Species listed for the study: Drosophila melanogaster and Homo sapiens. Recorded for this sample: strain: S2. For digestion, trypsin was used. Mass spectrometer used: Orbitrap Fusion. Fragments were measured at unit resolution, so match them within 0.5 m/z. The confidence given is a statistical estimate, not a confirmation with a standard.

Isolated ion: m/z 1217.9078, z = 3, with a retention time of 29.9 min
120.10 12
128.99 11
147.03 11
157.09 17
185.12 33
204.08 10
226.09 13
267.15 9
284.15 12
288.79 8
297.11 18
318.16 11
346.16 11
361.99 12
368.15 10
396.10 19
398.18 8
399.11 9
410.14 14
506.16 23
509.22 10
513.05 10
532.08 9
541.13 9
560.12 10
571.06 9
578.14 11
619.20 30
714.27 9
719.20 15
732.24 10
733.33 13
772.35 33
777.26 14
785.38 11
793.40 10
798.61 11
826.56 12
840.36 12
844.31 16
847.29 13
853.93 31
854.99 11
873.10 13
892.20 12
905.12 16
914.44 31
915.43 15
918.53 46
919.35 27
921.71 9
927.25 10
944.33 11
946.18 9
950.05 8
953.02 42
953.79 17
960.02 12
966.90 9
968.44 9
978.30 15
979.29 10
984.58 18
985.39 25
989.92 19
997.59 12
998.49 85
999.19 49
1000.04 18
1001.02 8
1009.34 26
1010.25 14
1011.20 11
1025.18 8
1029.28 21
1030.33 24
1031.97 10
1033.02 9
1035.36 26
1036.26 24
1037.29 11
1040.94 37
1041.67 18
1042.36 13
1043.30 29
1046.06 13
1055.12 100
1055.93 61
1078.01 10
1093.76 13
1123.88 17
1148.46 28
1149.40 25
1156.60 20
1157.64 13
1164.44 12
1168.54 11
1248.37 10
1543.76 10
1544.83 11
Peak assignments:
147.03 → y1
346.16 → y3
506.16 → y4
619.20 → y5
732.24 → y6
847.29 → y7
978.30 → y8
1035.36 → y9
1148.46 → y10
1543.76 → y14
772.35 → y14++
1042.36 → y18++
185.12 → b2
284.15 → b3
399.11 → b4
1029.28 → b9
785.38 → b14++
853.93 → b15++
918.53 → b16++
998.49 → b17++
1055.12 → b18++
128.99 → y1-H2O
714.27 → y6-H2O
541.13 → b5-H2O
157.09 → a2
892.20 → b8 or b24+++
120.10 → Imm-F
979.29 → y8 iso1
1149.40 → y10 iso1
1544.83 → y14 iso1
Call: AIVDC[Carbamidomethyl]GFEHPSEVQHEC[Carbamidomethyl]IPQAVLGMDILC[Carbamidomethyl]QAK (firm, 99%)
Mods: carbamidomethylation on C5, carbamidomethylation on C17 and carbamidomethylation on C29
Molecular formula: C156H247N43O50S4
Calculated monoisotopic mass: 3650.6990 Da
Explained intensity: 39%
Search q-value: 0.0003
Measured neutral mass: 3650.702 Da